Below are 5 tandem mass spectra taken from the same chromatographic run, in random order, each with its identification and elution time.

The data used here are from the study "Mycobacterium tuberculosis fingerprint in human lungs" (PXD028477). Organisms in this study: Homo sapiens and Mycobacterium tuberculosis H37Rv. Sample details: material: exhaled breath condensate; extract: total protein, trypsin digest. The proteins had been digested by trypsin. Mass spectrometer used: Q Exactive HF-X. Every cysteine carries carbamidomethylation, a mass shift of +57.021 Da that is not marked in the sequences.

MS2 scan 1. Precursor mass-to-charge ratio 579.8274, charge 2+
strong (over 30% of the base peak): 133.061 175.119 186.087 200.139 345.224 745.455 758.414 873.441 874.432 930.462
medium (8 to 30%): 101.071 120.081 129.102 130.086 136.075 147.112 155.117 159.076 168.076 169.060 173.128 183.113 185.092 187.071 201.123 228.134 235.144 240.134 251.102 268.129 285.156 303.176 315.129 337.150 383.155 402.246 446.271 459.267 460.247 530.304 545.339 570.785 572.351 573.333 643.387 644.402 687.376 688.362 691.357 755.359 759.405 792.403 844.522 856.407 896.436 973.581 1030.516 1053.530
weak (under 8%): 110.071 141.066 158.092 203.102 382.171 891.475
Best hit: GQEVTVVGTLR
Probability correct: 99%
Next best: none in contention
Fragment matches:
- 175.119: y1
- 446.271: y4
- 545.339: y5
- 644.402: y6
- 745.455: y7
- 844.522: y8
- 186.087: b2
- 315.129: b3
- 168.076: b2-H2O
- 169.060: b2-NH3
- 158.092: a2
- 101.071: imm Q
RT (min): 32.3

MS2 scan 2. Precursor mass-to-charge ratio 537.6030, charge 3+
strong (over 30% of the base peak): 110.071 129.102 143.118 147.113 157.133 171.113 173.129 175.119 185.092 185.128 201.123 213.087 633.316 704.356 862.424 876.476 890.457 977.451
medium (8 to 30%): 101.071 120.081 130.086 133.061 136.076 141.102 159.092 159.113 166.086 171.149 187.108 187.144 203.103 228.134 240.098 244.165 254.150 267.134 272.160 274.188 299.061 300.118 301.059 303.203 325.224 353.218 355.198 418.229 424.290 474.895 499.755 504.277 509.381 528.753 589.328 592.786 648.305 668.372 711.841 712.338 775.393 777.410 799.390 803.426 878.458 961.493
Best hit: AVQQADGSWHIDGVK
Probability correct: 99%
Next best: none in contention
Fragment matches:
- 147.113: y1
- 303.203: y3
- 418.229: y4
- 668.372: y6
- 499.755: y9++
- 592.786: y11++
- 171.113: b2
- 129.102: y1-H2O
- 130.086: y1-NH3
- 648.305: y12-NH3++
- 711.841: y13-H2O++
- 712.338: y13-NH3++
- 143.118: a2
- 101.071: imm Q
- 110.071: imm H
- 159.092: imm W
RT (min): 29.6

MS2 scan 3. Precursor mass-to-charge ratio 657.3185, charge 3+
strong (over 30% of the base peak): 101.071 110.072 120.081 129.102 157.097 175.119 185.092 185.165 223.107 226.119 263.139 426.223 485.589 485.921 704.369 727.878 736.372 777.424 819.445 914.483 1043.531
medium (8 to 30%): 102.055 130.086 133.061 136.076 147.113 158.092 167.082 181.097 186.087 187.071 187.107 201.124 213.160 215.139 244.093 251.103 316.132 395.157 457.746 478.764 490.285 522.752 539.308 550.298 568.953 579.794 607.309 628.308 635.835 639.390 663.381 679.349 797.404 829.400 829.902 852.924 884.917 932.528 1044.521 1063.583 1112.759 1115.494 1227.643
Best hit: SPQGEPM[Oxidation]ALEHNIFVER
Probability correct: 99%
Next best: none in contention
Fragment matches:
- 175.119: y1
- 550.298: y4
- 663.381: y5
- 777.424: y6
- 914.483: y7
- 457.746: y7++
- 1043.531: y8
- 1227.643: y10
- 736.372: y12++
- 829.400: y14++
- 628.308: y16+++
- 185.092: b2
- 158.092: y1-NH3
- 704.369: y12-CH4SO++
- 797.404: y14-CH4SO++
- 884.917: y15-NH3++
- 167.082: b2-H2O
- 157.097: a2
- 316.132: internal PM[Oxidation]A
- 101.071: imm Q
- 102.055: imm E
- 110.072: imm H
- 120.081: imm F
- 829.902: y14++ iso1
RT (min): 39.7

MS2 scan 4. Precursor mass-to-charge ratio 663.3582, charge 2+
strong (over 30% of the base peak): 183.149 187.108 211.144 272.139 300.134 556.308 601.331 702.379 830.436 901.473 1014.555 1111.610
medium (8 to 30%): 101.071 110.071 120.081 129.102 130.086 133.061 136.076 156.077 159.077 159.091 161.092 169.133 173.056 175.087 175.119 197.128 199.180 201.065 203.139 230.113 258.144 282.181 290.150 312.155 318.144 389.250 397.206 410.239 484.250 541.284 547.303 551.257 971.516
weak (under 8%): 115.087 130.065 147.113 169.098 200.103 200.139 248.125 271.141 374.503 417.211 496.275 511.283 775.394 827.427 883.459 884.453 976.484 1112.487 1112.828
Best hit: DVPLAQTPDTLR
Probability correct: 99%
Next best: none in contention
Fragment matches:
- 175.119: y1
- 389.250: y3
- 601.331: y5
- 702.379: y6
- 830.436: y7
- 901.473: y8
- 1014.555: y9
- 1111.610: y10
- 556.308: y10++
- 312.155: b3
- 496.275: b5
- 883.459: y8-H2O
- 884.453: y8-NH3
- 547.303: y10-H2O++
- 187.108: a2
- 282.181: internal PLA
- 410.239: internal PLAQ
- 511.283: internal PLAQT
- 101.071: imm Q
RT (min): 39.3

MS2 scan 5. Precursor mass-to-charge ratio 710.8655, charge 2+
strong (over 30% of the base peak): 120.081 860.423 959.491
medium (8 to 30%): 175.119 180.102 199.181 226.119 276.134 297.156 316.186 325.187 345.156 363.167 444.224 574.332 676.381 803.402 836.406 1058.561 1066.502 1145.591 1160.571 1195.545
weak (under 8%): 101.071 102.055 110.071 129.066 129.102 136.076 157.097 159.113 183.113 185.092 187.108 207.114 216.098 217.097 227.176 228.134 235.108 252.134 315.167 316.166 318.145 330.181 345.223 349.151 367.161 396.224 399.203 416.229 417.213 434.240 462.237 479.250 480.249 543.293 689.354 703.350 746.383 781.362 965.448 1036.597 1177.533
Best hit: GAFSVVGGGDSAAAVR
Probability correct: 99%
Next best: none in contention
Fragment matches:
- 175.119: y1
- 345.223: y3
- 574.332: y6
- 689.354: y7
- 746.383: y8
- 803.402: y9
- 860.423: y10
- 959.491: y11
- 480.249: y11++
- 1058.561: y12
- 1145.591: y13
- 129.066: b2
- 276.134: b3
- 363.167: b4
- 462.237: b5
- 345.156: b4-H2O
- 444.224: b5-H2O
- 543.293: b6-H2O
- 101.071: a2
- 434.240: a5
- 129.102: internal VG-CO
- 157.097: internal VG
- 159.113: internal SV-CO
- 187.108: internal SV
- 207.114: internal FS-CO
- 217.097: internal FS-H2O
- 235.108: internal FS
- 120.081: imm F
RT (min): 36.4